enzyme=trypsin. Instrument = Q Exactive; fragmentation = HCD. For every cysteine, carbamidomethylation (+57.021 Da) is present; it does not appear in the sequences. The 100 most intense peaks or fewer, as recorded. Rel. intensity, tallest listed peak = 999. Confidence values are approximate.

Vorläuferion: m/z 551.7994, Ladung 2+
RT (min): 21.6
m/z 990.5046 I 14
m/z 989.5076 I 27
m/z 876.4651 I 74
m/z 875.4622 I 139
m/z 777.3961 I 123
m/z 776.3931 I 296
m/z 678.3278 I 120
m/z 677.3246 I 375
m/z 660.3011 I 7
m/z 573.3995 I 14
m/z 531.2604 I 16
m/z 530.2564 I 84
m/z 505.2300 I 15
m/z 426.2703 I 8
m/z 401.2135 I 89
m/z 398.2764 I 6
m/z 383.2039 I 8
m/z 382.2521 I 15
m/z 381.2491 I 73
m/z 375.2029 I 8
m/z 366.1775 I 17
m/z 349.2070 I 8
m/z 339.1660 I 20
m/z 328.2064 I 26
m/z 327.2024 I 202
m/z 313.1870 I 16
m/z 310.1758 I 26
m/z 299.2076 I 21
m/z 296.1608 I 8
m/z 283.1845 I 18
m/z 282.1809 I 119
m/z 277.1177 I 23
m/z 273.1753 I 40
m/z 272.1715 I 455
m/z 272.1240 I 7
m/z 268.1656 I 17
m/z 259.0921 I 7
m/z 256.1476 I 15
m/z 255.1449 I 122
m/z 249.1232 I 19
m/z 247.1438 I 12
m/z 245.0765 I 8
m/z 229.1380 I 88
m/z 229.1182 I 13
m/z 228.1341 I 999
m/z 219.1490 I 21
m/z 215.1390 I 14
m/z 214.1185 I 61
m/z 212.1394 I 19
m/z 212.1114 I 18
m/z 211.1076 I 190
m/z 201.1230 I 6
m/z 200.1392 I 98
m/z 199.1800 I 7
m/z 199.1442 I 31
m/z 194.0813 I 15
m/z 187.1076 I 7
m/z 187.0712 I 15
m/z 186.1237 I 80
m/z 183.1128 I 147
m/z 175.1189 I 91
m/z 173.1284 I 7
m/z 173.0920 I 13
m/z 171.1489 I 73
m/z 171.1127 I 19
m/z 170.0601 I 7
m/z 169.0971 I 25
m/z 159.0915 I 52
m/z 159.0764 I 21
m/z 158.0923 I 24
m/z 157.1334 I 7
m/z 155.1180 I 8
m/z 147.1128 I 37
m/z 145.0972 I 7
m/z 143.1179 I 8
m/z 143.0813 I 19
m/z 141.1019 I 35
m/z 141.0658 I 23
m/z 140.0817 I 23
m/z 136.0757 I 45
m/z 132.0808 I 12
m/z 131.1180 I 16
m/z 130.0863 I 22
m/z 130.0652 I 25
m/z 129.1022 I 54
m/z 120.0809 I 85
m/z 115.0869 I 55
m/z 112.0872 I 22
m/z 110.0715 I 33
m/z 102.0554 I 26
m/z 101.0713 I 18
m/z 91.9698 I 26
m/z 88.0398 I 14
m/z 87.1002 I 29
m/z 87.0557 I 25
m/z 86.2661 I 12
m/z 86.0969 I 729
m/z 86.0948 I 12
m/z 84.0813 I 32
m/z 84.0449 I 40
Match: LNVVFEEPR, secure, 99%
Theoretical neutral mass: 1101.5819 Da; Bond coverage: 8 of 8; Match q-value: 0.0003; Residues the ladder does not order: none
Interpreted peaks: 175.1189 is y1; 272.1715 is y2; 401.2135 is y3; 530.2564 is y4; 677.3246 is y5; 339.1660 is y5^2+; 776.3931 is y6; 875.4622 is y7; 989.5076 is y8; 228.1341 is b2; 327.2024 is b3; 426.2703 is b4; 158.0923 is y1-NH3; 255.1449 is y2-NH3; 383.2039 is y3-H2O; 660.3011 is y5-NH3; 211.1076 is b2-NH3; 310.1758 is b3-NH3; 200.1392 is a2; 299.2076 is a3; 398.2764 is a4; 171.1489 is internal VV-CO; 186.1237 is internal NV-CO; 199.1442 is internal VV; 214.1185 is internal NV; 219.1490 is internal VF-CO; 247.1438 is internal VF; 249.1232 is internal FE-CO; 259.0921 is internal EE; 277.1177 is internal FE; 313.1870 is internal NVV; 505.2300 is internal VFEE; 84.0449 is imm E-H2O; 86.0969 is imm L/I; 87.0557 is imm N; 102.0554 is imm E; 112.0872 is imm R-NH3; 120.0809 is imm F; 87.1002 is imm L/I isotope; 212.1114 is b2-NH3 isotope; 229.1380 is b2 isotope; 256.1476 is y2-NH3 isotope; 273.1753 is y2 isotope; 328.2064 is b3 isotope; 531.2604 is y4 isotope; 678.3278 is y5 isotope; 777.3961 is y6 isotope; 876.4651 is y7 isotope; 990.5046 is y8 isotope